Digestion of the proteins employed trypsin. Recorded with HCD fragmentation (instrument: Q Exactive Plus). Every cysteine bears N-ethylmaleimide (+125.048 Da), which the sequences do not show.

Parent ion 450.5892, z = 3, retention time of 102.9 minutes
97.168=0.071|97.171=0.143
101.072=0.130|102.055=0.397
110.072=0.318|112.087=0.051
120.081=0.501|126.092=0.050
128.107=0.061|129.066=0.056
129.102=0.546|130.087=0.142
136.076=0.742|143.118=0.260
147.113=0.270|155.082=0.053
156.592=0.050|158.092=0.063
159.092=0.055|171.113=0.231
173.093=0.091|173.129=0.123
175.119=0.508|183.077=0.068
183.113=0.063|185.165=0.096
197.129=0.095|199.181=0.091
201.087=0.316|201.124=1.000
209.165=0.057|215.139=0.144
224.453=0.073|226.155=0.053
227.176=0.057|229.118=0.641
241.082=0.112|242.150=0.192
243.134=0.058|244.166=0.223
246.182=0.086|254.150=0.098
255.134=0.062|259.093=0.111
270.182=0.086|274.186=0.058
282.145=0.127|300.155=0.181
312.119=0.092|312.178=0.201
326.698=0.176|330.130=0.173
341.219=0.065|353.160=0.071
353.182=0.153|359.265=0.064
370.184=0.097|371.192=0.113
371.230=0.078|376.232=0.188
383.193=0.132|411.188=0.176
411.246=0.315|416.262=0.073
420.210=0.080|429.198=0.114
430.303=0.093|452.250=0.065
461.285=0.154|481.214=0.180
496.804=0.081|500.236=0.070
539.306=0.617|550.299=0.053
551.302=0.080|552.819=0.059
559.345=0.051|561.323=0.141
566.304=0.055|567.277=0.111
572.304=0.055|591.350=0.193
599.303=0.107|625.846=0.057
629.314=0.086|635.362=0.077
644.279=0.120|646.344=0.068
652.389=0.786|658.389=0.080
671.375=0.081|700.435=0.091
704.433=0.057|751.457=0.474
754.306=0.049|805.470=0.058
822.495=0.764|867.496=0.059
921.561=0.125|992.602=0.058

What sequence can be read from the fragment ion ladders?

The precursor, m/z 450.5892 with charge state 3+, has neutral mass 1348.746 Da.

Take water plus a proton (19.018) as the start and read the y series from the C-terminus:
y1 175.119: +156.101 = R
y2 312.178: +137.059 = H
y3 411.246: +99.068 = V
y4 539.306: +128.060 = Q
y5 652.389: +113.083 = L/I
y6 751.457: +99.068 = V
y7 822.495: +71.038 = A
y8 921.561: +99.066 = V
y9 992.602: +71.041 = A
Last y ion to MH+: 357.15 = an unresolved gap

From a start of one proton (1.007), the b ions read from the N-terminal end:
b2 229.118: +228.111 = a gap that may be D + L/I, or E + V, or M + P (this step gives no order)
b4 429.198: +200.080 = a gap that may be A + E (this step gives no order)
b6 599.303: +170.105 = a gap that may be A + V, or G + L/I (this step gives no order)

From b 229.118, y 992.602 and the neutral mass: 129.04 = E

Reading, N- to C-terminus: <228.111>EAVAVLQVHR (unresolved stretches are given as masses). I and L are not distinguished.

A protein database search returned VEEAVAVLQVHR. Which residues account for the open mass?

228.111 Da is VE, whose residues add up to 228.111.
The peptide's calculated mass is 1348.746 Da.

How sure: 99%
Assignments: 101.07 is immonium Q, 102.06 is immonium E, 110.07 is immonium H, 112.09 is immonium R-NH3, 143.12 is int. AV-CO, 156.59 is y2++, 158.09 is y1-NH3+, 171.11 is int. AV, 173.09 is int. EA-CO, 175.12 is y1+, 183.08 is int. EA-H2O, 201.09 is int. EA, 201.12 is a2+, 229.12 is b2+, 241.08 is int. EE-H2O, 242.15 is int. LQ, 259.09 is int. EE, 270.18 is int. VAV, 282.15 is int. EAV-H2O, 300.16 is int. EAV, 312.12 is int. EEA-H2O, 312.18 is y2+, 326.70 is y5++, 330.13 is int. EEA, 341.22 is int. VLQ, 371.19 is int. EAVA, 376.23 is y6++, 411.19 is b4-H2O+, 411.25 is y3+, 429.20 is b4+, 461.29 is y8++, 496.80 is y9++, 539.31 is y4+, 561.32 is y10++, 599.30 is b6+, 625.85 is y11++, 635.36 is y5-NH3+, 652.39 is y5+, 751.46 is y6+, 805.47 is y7-NH3+, 822.50 is y7+, 921.56 is y8+, 992.60 is y9+
Probable second peptide in the scan: KLGDTGVIFGSEK (3+), giving 147.11 is y1+, 420.21 is y4+, 567.28 is y5+, 572.30 is b6+, 671.38 is b7+